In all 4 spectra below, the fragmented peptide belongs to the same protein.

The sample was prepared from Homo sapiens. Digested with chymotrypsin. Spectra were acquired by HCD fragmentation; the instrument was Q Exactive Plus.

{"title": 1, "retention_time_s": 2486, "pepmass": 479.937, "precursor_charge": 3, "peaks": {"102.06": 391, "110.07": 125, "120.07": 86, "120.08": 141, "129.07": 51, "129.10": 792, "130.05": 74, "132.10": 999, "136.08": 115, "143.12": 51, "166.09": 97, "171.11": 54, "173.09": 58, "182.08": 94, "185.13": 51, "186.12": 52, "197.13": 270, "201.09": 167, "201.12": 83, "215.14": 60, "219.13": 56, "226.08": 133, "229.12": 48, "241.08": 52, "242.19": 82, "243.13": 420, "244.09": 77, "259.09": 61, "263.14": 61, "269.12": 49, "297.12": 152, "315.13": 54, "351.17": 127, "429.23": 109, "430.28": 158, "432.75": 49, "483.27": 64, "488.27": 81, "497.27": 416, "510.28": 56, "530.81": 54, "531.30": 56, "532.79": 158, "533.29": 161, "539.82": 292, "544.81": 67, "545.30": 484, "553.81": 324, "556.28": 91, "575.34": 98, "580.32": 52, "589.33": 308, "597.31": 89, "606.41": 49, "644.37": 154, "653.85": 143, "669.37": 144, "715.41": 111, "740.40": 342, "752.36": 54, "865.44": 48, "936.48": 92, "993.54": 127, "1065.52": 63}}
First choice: LKKVHEEEIAEL
Confidence: 0.99
Ions assigned: y1 (132.10); b2 (242.19); b5 (606.41); b7^2 (432.75); b8 (993.54); b8^2 (497.27); b9^2 (553.81); b10^2 (589.33); b11^2 (653.85); y2-H2O (243.13); b8-H2O^2 (488.27); b9-H2O^2 (544.81); b9-NH3^2 (545.30); b10-H2O^2 (580.32); imm E (102.06); imm H (110.07)

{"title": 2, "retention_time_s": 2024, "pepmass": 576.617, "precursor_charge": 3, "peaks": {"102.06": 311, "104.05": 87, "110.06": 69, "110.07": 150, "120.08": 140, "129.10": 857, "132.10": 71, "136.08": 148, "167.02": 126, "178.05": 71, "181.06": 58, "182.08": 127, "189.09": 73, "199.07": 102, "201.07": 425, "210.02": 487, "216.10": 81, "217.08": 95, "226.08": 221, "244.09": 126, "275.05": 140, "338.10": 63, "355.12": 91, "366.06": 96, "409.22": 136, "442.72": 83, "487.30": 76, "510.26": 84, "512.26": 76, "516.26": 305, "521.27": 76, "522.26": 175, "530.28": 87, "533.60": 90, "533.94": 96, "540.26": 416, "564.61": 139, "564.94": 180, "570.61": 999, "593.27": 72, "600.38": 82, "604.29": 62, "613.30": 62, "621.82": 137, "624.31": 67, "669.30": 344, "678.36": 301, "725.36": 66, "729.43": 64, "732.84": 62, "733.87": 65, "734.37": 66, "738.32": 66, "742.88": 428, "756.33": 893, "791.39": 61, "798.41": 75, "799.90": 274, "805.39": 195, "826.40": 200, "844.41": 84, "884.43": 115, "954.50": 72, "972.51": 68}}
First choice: ENELRTTKSEMARY
Confidence: 0.99
Ions assigned: y1 (182.08); y3 (409.22); y4 (540.26); y5 (669.30); y6 (756.33); y7 (884.43); y7^2 (442.72); y10^2 (621.82); y11^2 (678.36); y12^2 (742.88); y13^2 (799.90); y13^3 (533.60); b2 (244.09); b7 (844.41); b8 (972.51); b9^2 (530.28); y6-H2O (738.32); y10-NH3^2 (613.30); y12-H2O^2 (733.87); y12-NH3^2 (734.37); y13-NH3^2 (791.39); b2-H2O (226.08); b3-H2O (355.12); b5-H2O (624.31); b6-H2O (725.36); b7-H2O (826.40); b8-H2O (954.50); b9-H2O^2 (521.27); a1 (102.06); a2 (216.10); p-H2O^3 (570.61); int. SE-CO (189.09); int. SE-H2O (199.07); int. SE (217.08); int. RTTK (487.30); imm M (104.05); imm Y (136.08); y13^3 isotope (533.94)

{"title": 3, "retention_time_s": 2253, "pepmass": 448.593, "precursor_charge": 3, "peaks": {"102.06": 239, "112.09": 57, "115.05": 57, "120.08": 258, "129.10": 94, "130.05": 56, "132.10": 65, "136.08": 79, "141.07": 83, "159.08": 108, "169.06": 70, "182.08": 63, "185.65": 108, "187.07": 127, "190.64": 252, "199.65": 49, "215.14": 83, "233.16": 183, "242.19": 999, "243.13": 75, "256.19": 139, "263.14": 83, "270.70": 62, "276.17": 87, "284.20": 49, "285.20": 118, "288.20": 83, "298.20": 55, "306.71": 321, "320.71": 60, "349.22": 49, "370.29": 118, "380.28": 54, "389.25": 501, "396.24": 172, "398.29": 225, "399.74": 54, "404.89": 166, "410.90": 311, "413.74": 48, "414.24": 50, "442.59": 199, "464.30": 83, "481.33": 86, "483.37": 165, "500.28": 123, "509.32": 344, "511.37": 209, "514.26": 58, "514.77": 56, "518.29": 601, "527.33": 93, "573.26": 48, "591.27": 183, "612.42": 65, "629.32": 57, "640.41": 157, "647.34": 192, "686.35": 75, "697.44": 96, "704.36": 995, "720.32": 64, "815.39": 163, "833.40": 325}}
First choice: RKLLEGEETRL
Confidence: 0.99
Ions assigned: y1 (132.10); y2 (288.20); y3 (389.25); y4 (518.29); y5 (647.34); y6 (704.36); y7 (833.40); b2 (285.20); b3 (398.29); b3^2 (199.65); b4 (511.37); b4^2 (256.19); b5 (640.41); b5^2 (320.71); b6 (697.44); b6^2 (349.22); b7^2 (413.74); y4-H2O (500.28); y5-H2O (629.32); y6-H2O (686.35); y7-H2O (815.39); b3-H2O (380.28); b3-H2O^2 (190.64); a3 (370.29); a4 (483.37); a5 (612.42); p-H2O^3 (442.59); int. EG-CO (159.08); int. EG-H2O (169.06); int. EG (187.07); int. LE-CO (215.14); int. LE (243.13); imm E (102.06); imm R-NH3 (112.09); b7^2 isotope (414.24)

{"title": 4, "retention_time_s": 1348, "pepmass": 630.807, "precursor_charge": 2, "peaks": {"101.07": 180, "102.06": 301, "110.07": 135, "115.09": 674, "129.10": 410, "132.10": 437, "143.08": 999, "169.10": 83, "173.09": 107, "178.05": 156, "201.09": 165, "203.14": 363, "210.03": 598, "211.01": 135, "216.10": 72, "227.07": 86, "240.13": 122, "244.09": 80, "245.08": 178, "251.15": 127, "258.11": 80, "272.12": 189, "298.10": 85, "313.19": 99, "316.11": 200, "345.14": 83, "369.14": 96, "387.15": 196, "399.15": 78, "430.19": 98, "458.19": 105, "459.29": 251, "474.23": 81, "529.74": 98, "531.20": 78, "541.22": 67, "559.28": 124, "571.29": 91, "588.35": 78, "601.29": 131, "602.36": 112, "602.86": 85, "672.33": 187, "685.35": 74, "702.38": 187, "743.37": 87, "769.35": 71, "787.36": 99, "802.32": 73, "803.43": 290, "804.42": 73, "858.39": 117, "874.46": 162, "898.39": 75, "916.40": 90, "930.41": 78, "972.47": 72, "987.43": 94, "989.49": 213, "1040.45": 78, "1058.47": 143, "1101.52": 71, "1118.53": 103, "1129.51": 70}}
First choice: AAEDATNEKQAL
Confidence: 0.99
Ions assigned: y1 (132.10); y2 (203.14); y4 (459.29); y6 (702.38); y7 (803.43); y8 (874.46); y9 (989.49); y10 (1118.53); b2 (143.08); b3 (272.12); b4 (387.15); b5 (458.19); b8 (802.32); b9 (930.41); b10 (1058.47); b10^2 (529.74); b11 (1129.51); y3-H2O (313.19); y6-NH3 (685.35); y9-NH3 (972.47); b4-H2O (369.14); b6-H2O (541.22); a2 (115.09); a5 (430.19); a11 (1101.52); int. AT (173.09); int. AE (201.09); int. TN (216.10); int. ED-H2O (227.07); int. NE (244.09); int. ED (245.08); int. AED-H2O (298.10); int. AED (316.11); int. TNE (345.14); imm Q (101.07); imm E (102.06)

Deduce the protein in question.
Neurofilament light polypeptide (NEFL, P07196).

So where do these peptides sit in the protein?
AAEDATNEKQAL (149-160), LKKVHEEEIAEL (223-234), ENELRTTKSEMARY (355-368), RKLLEGEETRL (390-400).

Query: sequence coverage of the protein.
9% of the protein: 49 of 543 residues.